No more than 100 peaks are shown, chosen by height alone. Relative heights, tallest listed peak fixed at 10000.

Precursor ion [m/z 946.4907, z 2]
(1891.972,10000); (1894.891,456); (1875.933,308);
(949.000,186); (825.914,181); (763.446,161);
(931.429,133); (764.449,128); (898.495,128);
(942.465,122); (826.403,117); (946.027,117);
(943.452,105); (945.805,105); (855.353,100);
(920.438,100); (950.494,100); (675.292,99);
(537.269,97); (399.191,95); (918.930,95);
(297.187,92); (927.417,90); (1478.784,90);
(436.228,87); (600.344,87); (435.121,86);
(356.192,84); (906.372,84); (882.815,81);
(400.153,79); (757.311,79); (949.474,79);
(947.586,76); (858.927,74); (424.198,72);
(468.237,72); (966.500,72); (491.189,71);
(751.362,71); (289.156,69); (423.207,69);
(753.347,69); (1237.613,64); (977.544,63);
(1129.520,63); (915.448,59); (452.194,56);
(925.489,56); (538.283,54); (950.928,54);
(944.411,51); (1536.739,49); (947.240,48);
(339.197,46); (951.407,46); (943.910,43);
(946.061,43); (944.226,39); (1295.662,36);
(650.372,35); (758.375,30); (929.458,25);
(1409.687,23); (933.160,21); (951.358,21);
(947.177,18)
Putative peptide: LKNQNGMEVDIITFGGR (0.60)
Observed mass: 1890.967 Da
Fragment annotation: 289.156 -> y3, 339.197 -> b3-NH3, 436.228 -> y4, 537.269 -> y5, 650.372 -> y6, 763.446 -> y7, 764.449 -> y7 13C, 825.914 -> y15 2+, 915.448 -> b8, 977.544 -> y9, 1129.520 -> b10, 1237.613 -> y11, 1536.739 -> y14, 1891.972 -> parent

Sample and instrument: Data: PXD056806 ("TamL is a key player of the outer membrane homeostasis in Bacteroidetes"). The analysed material came from Flavobacterium johnsoniae. Sample details: medium: CYE medium. Digestion protease: trypsin. Data acquired on timsTOF Pro.